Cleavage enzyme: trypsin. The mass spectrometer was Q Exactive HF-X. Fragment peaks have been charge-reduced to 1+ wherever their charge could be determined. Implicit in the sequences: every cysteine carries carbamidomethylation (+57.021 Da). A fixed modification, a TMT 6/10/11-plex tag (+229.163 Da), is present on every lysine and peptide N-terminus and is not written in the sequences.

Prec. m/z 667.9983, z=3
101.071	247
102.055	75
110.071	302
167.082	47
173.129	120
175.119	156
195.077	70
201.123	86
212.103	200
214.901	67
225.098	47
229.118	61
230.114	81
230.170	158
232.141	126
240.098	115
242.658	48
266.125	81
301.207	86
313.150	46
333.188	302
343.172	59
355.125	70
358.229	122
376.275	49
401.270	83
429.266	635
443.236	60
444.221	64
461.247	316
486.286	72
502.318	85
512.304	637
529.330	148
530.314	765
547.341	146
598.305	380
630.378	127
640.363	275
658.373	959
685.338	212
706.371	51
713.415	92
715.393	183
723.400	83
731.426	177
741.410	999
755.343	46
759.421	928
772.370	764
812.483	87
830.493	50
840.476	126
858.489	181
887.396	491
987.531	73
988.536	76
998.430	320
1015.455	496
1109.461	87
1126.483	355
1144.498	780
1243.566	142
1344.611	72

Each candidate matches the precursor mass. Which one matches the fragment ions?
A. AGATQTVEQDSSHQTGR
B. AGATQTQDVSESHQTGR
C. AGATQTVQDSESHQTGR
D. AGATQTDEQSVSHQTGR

(A)

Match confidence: 0.99
Peak assignments: 101.071 (immonium Q); 102.055 (immonium E); 110.071 (immonium H); 173.129 (internal TV-CO); 175.119 (y(1)); 201.123 (internal TV); 212.103 (internal TQ-H2O); 225.098 (internal SH); 229.118 (internal VE); 230.114 (internal TQ); 230.170 (tag ion); 232.141 (y(2)); 266.125 (internal HQ); 301.207 (b(1)); 333.188 (y(3)); 343.172 (y(6)^2); 358.229 (b(2)); 401.270 (a(3)); 429.266 (b(3)); 443.236 (y(4)-H2O); 444.221 (y(4)-NH3); 461.247 (y(4)); 502.318 (a(4)); 512.304 (b(4)-H2O); 530.314 (b(4)); 598.305 (y(5)); 630.378 (a(5)); 640.363 (b(5)-H2O); 658.373 (b(5)); 685.338 (y(6)); 731.426 (a(6)); 741.410 (b(6)-H2O); 755.343 (y(7)-NH3); 759.421 (b(6)); 772.370 (y(7)); 830.493 (a(7)); 840.476 (b(7)-H2O); 858.489 (b(7)); 887.396 (y(8)); 987.531 (b(8)); 988.536 (b(8) M+1); 998.430 (y(9)-NH3); 1015.455 (y(9)); 1126.483 (y(10)-H2O); 1144.498 (y(10)); 1243.566 (y(11)); 1344.611 (y(12))